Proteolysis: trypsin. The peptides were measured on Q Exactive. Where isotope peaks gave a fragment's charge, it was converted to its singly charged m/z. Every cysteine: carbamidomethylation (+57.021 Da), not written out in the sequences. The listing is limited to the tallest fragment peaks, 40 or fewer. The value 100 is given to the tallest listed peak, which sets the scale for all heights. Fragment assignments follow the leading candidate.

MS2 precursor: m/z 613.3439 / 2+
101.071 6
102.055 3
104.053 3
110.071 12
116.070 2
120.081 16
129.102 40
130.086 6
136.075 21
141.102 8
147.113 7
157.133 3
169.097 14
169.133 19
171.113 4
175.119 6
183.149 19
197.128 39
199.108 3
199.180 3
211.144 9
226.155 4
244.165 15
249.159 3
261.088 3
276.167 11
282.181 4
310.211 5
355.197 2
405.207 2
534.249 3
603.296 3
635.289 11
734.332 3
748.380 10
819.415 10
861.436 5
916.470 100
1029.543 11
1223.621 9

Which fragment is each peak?
175.119 = y1 +R; 276.167 = y2 +T; 405.207 = y3 +E; 534.249 = y4 +E; 635.289 = y5 +T; 748.380 = y6 +L; 819.415 = y7 +A; 916.470 = y8 +P; 1029.543 = y9 +L; 197.128 = b2 +VP; 310.211 = b3 +L; 169.133 = a2; 141.102 = internal PA-CO; 169.097 = internal PA; 183.149 = internal PL-CO; 211.144 = internal PL; 282.181 = internal LPA; 102.055 = Imm-E

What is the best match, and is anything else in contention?
VPLPALTEETR
Confidence: very strong
Not ruled out: -

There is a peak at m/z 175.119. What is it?
The m/z 175.119 peak is y1, meaning the last residue (R), charge 1+.

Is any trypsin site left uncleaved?
There are none.

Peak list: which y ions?
y1, y2, y3, y4, y5, y6, y7, y8 and y9.

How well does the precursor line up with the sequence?
Using the theoretical m/z of 613.3430, one obtains an error of +1.5 ppm.